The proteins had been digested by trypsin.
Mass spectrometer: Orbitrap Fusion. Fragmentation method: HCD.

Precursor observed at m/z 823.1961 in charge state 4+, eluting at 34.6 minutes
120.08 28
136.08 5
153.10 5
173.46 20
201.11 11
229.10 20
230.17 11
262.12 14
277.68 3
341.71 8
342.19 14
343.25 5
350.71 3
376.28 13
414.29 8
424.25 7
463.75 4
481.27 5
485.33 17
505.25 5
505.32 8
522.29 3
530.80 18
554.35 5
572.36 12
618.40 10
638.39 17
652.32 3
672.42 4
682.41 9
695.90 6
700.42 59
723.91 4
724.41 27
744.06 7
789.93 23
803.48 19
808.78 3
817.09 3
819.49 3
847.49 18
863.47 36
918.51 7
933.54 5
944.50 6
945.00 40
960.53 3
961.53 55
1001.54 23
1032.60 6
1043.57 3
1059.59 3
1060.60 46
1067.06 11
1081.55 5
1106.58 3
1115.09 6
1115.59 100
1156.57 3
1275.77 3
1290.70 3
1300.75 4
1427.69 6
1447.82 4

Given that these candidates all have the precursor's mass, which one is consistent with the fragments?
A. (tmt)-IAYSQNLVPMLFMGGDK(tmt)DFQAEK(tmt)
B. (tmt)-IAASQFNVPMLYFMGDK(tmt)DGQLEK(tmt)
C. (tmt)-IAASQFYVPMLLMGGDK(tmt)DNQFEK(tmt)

(tmt)-IAASQFNVPMLYFMGDK(tmt)DGQLEK(tmt), listed as B.

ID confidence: firm
Assignments:
376.28  y1
505.32  y2
618.40  y3
803.48  y5
918.51  y6
1275.77  y7
638.39  y7++
695.90  y8++
1447.82  y9
724.41  y9++
789.93  y10++
863.47  y11++
945.00  y12++
1001.54  y13++
1067.06  y14++
1115.59  y15++
744.06  y15+++
343.25  b1
414.29  b2
485.33  b3
572.36  b4
700.42  b5
847.49  b6
961.53  b7
1060.60  b8
1106.58  y15-H2O++
554.35  b4-H2O
682.41  b5-H2O
944.50  b7-NH3
1043.57  b8-NH3
672.42  a5
819.49  a6
933.54  a7
1032.60  a8
201.11  internal-PM-CO
229.10  internal-PM
262.12  internal-FN
342.19  internal-PML
505.25  internal-PMLY
652.32  internal-PMLYF
120.08  F immonium
136.08  Y immonium
230.17  whole tag